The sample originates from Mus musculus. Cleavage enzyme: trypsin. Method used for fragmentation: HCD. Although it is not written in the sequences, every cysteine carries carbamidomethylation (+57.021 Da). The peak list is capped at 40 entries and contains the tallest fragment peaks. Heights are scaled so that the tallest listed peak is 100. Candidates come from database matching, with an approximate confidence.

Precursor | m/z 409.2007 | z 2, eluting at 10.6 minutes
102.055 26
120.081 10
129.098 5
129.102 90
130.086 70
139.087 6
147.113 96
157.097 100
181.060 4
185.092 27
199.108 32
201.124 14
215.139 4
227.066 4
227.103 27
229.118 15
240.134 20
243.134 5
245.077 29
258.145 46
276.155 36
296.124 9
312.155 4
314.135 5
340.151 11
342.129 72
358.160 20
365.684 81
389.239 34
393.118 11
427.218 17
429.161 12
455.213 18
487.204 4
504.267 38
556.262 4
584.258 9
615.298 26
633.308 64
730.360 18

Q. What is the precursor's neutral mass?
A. The value is 816.387 Da, the product of (m/z − 1.00728) and 2.

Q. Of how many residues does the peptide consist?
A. 7 residues long.

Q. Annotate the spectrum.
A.
m/z 102.055: immonium E
m/z 129.102: y1-H2O
m/z 130.086: y1-NH3
m/z 147.113: y1
m/z 157.097: a2
m/z 185.092: b2
m/z 199.108: PE-CO internal
m/z 201.124: DL-CO internal
m/z 215.139: LE-CO internal
m/z 227.066: ED-H2O internal
m/z 227.103: PE internal
m/z 229.118: DL internal
m/z 243.134: LE internal
m/z 245.077: ED internal
m/z 258.145: y2-H2O
m/z 276.155: y2
m/z 296.124: b3-H2O
m/z 314.135: b3
m/z 340.151: EDL-H2O internal
m/z 342.129: PED internal
m/z 358.160: EDL internal
m/z 365.684: y6++
m/z 389.239: y3
m/z 429.161: b4
m/z 455.213: PEDL internal
m/z 487.204: EDLE internal
m/z 504.267: y4
m/z 584.258: PEDLE internal
m/z 615.298: y5-H2O
m/z 633.308: y5
m/z 730.360: y6

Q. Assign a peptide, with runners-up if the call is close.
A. SPEDLEK 0.99